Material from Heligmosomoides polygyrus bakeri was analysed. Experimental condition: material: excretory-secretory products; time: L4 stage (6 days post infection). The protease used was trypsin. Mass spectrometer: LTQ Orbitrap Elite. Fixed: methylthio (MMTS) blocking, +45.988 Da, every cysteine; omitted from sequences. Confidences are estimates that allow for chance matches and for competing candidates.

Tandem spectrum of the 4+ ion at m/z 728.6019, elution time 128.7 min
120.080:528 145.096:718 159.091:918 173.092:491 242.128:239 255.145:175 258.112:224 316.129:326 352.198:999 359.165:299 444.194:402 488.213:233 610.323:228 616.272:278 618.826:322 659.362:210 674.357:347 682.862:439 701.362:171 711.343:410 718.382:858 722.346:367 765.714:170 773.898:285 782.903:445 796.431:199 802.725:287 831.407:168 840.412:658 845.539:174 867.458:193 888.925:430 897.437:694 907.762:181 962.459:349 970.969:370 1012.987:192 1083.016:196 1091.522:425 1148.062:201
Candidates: not identified
Neutral mass: 2910.378 Da